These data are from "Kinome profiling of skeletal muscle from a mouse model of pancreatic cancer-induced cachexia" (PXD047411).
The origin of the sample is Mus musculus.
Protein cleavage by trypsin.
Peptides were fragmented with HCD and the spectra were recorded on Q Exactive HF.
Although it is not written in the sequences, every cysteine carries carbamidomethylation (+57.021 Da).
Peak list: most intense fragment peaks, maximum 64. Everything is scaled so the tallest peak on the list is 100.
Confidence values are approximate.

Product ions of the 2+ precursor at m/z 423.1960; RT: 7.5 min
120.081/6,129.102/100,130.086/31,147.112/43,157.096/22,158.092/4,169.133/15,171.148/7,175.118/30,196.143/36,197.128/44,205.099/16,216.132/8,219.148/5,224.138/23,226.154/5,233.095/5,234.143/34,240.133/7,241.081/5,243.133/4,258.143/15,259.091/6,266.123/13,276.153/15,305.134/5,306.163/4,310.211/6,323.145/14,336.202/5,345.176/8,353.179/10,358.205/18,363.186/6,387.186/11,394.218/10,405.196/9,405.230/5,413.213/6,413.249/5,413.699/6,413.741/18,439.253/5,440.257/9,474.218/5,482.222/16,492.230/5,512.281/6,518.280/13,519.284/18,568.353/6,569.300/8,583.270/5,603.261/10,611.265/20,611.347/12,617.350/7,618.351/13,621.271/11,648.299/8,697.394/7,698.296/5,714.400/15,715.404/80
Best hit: (-17.03)-QLEEESK (prob. 99%)
Modifications: cyclisation to pyroglutamate on the N-terminus | Calculated mass: 844.3814 Da | Mass error: -4.7 ppm | Intensity explained: 33% | Bonds covered: 5 of 6 | Order taken from the database: Q1-L2
Explained peaks:
120.081/6 "unknown",129.102/100 "y(1)-H2O",130.086/31 "y(1)-NH3",147.112/43 "y(1)",157.096/22 "unknown",158.092/4 "unknown",169.133/15 "unknown",171.148/7 "unknown",175.118/30 "unknown",196.143/36 "unknown",197.128/44 "a(2)",205.099/16 "unknown",216.132/8 "y(2)-H2O",219.148/5 "unknown",224.138/23 "unknown",226.154/5 "unknown",233.095/5 "unknown",234.143/34 "y(2)",240.133/7 "unknown",241.081/5 "unknown",243.133/4 "unknown",258.143/15 "unknown",259.091/6 "unknown",266.123/13 "unknown",276.153/15 "unknown",305.134/5 "unknown",306.163/4 "unknown",310.211/6 "unknown",323.145/14 "unknown",336.202/5 "unknown",345.176/8 "y(3)-H2O",353.179/10 "unknown",358.205/18 "unknown",363.186/6 "y(3)",387.186/11 "unknown",394.218/10 "unknown",405.196/9 "unknown",405.230/5 "unknown",413.213/6 "unknown",413.249/5 "unknown",413.699/6 "unknown",413.741/18 "unknown",439.253/5 "unknown",440.257/9 "unknown",474.218/5 "y(4)-H2O",482.222/16 "unknown",492.230/5 "y(4)",512.281/6 "unknown",518.280/13 "unknown",519.284/18 "unknown",568.353/6 "unknown",569.300/8 "unknown",583.270/5 "unknown",603.261/10 "y(5)-H2O",611.265/20 "unknown",611.347/12 "unknown",617.350/7 "unknown",618.351/13 "unknown",621.271/11 "y(5)",648.299/8 "unknown",697.394/7 "unknown",698.296/5 "unknown",714.400/15 "unknown",715.404/80 "unknown"